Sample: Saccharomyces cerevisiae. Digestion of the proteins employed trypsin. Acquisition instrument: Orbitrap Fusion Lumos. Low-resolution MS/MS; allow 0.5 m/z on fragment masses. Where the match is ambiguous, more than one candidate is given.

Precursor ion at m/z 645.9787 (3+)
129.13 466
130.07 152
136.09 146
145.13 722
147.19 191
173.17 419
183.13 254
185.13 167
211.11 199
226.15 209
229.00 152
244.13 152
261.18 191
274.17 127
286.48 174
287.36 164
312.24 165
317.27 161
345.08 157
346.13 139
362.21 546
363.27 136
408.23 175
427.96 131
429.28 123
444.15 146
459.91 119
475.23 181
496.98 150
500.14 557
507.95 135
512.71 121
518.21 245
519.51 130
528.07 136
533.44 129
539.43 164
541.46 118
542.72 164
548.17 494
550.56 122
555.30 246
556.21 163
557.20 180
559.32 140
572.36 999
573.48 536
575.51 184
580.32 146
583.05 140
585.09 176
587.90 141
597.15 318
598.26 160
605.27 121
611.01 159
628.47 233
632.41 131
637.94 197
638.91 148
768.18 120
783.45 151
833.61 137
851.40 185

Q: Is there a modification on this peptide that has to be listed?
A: Yes. Reportable: phosphorylation on S10.

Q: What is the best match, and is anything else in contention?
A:
#1 TANNDDDIKS(ph)PIPITNK 0.99

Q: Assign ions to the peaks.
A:
572.36	y5
145.13	a2
362.21	y3
129.13	y1-H2O
173.17	b2
555.30	y5-NH3
147.19	y1
261.18	y2
475.23	y4 or y8^2
539.43	y9^2
244.13	y2-NH3
833.61	y15-H3PO4^2
363.27	y3+i

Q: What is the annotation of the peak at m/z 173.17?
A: It is b2 at m/z 173.17: the first 2 residues (TA), charge 1+.